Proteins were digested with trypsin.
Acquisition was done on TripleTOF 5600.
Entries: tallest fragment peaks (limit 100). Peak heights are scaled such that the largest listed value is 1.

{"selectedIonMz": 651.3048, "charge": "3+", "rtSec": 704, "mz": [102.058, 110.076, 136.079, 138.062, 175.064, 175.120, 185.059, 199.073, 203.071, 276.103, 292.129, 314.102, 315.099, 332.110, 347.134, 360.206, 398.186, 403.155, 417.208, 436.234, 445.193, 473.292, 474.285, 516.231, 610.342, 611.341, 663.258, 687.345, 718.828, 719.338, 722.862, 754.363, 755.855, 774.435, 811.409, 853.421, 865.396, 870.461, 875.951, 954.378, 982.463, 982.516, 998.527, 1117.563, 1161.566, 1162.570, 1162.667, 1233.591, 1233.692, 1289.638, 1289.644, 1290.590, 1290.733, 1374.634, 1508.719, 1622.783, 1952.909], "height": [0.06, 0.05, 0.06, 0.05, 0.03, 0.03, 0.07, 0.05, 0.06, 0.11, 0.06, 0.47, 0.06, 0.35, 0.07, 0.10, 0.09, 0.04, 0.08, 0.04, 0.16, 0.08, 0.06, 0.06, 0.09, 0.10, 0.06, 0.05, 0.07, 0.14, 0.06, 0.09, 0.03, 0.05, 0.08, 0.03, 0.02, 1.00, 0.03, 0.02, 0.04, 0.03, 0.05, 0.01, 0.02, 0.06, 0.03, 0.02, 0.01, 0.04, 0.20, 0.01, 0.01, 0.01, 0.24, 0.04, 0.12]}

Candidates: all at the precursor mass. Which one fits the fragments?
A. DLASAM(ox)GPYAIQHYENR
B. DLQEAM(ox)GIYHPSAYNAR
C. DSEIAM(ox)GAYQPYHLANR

C (DSEIAM(ox)GAYQPYHLANR).

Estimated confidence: 99%
Fragment annotation: y1+ (175.120); b2-H2O+ (185.059); internal-AM(ox)G (276.103); internal-YQ (292.129); b3-H2O+ (314.102); b3+ (332.110); y3+ (360.206); internal-PYH (398.186); internal-HLAN (436.234); b4+ (445.193); y4+ (473.292); b5+ (516.231); y5+ (610.342); b6+ (663.258); y12++ (718.828); y13++ (754.363); y7-NH3+ (853.421); y7+ (870.461); b9+ (954.378); y8+ (998.527); y9+ (1161.566); y11+ (1289.638)